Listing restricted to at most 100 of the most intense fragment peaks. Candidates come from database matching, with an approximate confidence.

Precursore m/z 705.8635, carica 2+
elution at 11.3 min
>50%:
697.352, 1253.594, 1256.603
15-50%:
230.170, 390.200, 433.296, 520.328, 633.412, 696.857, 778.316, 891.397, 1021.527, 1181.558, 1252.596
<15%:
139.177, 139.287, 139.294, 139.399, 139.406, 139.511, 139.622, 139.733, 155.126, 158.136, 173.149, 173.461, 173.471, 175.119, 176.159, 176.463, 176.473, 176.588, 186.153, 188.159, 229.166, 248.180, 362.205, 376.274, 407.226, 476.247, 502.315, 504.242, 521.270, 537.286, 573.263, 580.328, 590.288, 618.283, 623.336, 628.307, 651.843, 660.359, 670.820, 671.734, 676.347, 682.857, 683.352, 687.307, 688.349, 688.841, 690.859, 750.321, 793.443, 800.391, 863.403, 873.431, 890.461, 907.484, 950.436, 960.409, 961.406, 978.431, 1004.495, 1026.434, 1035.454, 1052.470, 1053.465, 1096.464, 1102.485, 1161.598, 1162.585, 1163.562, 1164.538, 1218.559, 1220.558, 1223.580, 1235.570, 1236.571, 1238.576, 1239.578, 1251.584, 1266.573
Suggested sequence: (+229.16)-C(+57.02)NNC(+57.02)LSGK(+229.16)
Certainty: 99%
Molecular formula: C51[13C]8H101N15[15N]2O18S2 | Precursor error: -2.6 ppm | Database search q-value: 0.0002 | Protein: L-arabinitol 4-dehydrogenase (CTHT_0073860, G0SHY8) | Residues: 102-109 | Species: Chaetomium thermophilum | Observed mass: 1409.712 Da | Order taken from the database: none
Ions assigned: [(697.352, "parent-NH3^2"), (230.170, "cleaved tag"), (520.328, "y3"), (1021.527, "y7"), (778.316, "b4"), (390.200, "b1"), (891.397, "b5"), (633.412, "y4"), (433.296, "y2"), (696.857, "parent-H2O^2"), (978.431, "b6"), (793.443, "y5"), (907.484, "y6"), (618.283, "b3"), (504.242, "b2"), (750.321, "a4"), (362.205, "a1"), (376.274, "y1"), (863.403, "a5"), (1035.454, "b7"), (590.288, "a3"), (476.247, "a2"), (1004.495, "y7-NH3"), (890.461, "y6-NH3"), (950.436, "a6"), (961.406, "b6-NH3"), (502.315, "y3-H2O")]

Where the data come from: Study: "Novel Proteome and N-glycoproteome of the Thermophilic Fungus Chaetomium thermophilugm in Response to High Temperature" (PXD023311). Biological source: Thermochaetoides thermophila. Sample details: strain: CGMCC 3.17990; material: mycelium; medium: CCM medium; time: 3 days growth; temperature: 30, 50 and 55 °C mixed in one TMT set; fraction: 10. Peptides were generated by digestion with trypsin. MS instrument: Q Exactive Plus | fragmentation: HCD.